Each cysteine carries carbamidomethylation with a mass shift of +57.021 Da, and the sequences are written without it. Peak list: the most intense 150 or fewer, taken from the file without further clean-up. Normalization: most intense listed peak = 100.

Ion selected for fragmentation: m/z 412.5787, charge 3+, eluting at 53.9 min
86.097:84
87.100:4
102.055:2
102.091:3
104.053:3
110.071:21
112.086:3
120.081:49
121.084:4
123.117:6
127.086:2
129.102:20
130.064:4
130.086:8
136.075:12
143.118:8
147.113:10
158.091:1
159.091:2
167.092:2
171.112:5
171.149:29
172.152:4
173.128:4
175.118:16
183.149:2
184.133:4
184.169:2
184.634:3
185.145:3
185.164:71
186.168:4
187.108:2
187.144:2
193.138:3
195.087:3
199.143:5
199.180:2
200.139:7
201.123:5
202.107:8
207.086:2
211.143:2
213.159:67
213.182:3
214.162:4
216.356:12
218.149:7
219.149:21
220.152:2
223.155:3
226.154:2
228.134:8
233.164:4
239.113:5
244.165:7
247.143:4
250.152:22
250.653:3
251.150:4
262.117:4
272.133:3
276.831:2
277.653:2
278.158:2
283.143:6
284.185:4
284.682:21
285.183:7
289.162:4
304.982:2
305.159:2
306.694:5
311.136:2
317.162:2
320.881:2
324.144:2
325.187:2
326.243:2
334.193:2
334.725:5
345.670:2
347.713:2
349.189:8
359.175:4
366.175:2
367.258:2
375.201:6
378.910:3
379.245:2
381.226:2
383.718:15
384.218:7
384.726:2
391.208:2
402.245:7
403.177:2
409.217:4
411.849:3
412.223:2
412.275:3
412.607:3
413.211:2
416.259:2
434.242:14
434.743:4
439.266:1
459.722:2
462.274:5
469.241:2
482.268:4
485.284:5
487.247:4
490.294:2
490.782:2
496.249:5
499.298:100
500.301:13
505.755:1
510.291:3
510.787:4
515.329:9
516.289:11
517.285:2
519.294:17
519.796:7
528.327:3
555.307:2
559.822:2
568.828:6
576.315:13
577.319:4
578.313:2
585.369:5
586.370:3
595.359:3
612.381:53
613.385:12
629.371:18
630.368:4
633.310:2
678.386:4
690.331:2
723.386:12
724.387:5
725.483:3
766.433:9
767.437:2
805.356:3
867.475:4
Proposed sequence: VVGLTHLNLNR
Estimated confidence: 99%
Alternative assignments: none found
Calculated monoisotopic mass: 1234.7146 Da
Precursor mass error: -0.3 ppm
Share of listed intensity explained: 27%
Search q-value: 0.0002
Measured neutral mass: 1234.714 Da
Stretches of unproven order: none
Peaks accounted for: 86.10 immonium L/I, 87.10 immonium L/I iso1, 110.07 immonium H, 112.09 immonium R-NH3, 158.09 y1-NH3, 171.15 a2, 172.15 a2 iso1, 175.12 y1, 199.14 b2, 272.13 y2-NH3, 289.16 y2, 375.20 y6-NH3++, 383.72 y6++, 384.22 y6++ iso1, 402.25 y3, 409.22 int(GLTH), 434.24 y7++, 434.74 y7++ iso1, 482.27 y8-NH3++, 490.78 y8++, 510.29 y9-H2O++, 510.79 y9-NH3++, 516.29 y4, 519.29 y9++, 519.80 y9++ iso1, 559.82 y10-H2O++, 568.83 y10++, 629.37 y5, 766.43 y6, 767.44 y6 iso1, 867.48 y7

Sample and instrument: The peptides come from proteins digested with trypsin. Recorded with HCD fragmentation (instrument: Q Exactive HF-X).